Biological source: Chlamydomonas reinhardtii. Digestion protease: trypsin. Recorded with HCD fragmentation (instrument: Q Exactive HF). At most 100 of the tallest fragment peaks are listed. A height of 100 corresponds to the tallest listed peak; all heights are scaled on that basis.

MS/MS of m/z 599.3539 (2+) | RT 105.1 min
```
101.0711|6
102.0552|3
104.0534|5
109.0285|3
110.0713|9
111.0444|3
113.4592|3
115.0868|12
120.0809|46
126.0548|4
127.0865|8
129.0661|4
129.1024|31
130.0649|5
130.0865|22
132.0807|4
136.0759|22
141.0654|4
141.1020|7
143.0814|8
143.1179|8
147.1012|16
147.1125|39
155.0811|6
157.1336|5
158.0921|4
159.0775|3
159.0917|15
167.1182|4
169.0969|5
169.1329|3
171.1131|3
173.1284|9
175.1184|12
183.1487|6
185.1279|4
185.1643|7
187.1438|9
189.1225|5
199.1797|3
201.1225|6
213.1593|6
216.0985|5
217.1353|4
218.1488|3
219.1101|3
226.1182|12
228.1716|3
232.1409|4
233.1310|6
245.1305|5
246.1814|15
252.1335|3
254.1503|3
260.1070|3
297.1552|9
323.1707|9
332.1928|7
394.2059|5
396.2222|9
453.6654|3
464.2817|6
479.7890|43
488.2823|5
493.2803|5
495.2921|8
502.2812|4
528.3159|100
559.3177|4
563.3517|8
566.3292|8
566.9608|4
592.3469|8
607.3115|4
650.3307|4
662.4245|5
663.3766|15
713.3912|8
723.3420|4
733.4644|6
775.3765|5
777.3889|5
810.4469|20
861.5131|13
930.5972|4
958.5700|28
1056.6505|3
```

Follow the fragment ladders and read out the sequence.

Precursor (2+) at m/z 599.3539: neutral mass 1196.693 Da.

Reading from the C-terminal end, the y series starts at water plus a proton (19.018):
y1 147.1125: +128.0947 = K
y2 246.1814: +99.0689 = V
y4 464.2817: +218.1003 = a gap that could be A + F
y5 563.3517: +99.0700 = V
y6 662.4245: +99.0728 = V
y7 733.4644: +71.0399 = A
y ion 861.5131: +128.0487 = a gap that could be Q, or A + G
y ion 958.5700: +97.0569 = P
How far from the last y ion to MH+? 239.13 = a gap of unknown composition

b ions read from the N-terminal end; the starting point is a proton (1.007):
b2 143.0814: +142.0741 = a gap consistent with A + A
b ion 394.2059: +251.1245 = a gap of unknown composition

Between the cleavages of b 143.0814 and y 958.5700, by the precursor mass: 97.06 = P
Between the cleavages of b 394.2059 and y 861.5131, by the precursor mass: 57.01 = G
Between the cleavages of b 394.2059 and y 733.4644, by the precursor mass: 71.04 = A

Together the steps give [gap 142.0741]PPGAAVV[gap 218.1003]VK, with each open stretch written as its mass.

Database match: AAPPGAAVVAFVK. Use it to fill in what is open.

The gap of 142.0741 is AA, calculated 142.074.
The gap of 218.1003 is AF, calculated 218.106.
The peptide's calculated mass is 1196.692 Da.

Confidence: 99%
Peaks accounted for:
101.0711	int(GA-28)
115.0868	a2
120.0809	immonium F
127.0865	int(PG-28)
129.0661	int(GA)
129.1024	y1-18
130.0865	y1-17
141.1020	int(AP-28)
143.0814	b2
143.1179	int(AV-28)
147.1125	y1
155.0811	int(PG)
169.0969	int(AP)
171.1131	int(AV)
226.1182	int(PGA)
228.1716	y2-18
246.1814	y2
252.1335	int(PPG)
297.1552	int(PGAA)
323.1707	int(APPG)
394.2059	b5
396.2222	int(PGAAV)
464.2817	y4
479.7890	y10^2
495.2921	int(PGAAVV)
528.3159	y11^2
563.3517	y5
662.4245	y6
733.4644	y7
861.5131	y9
958.5700	y10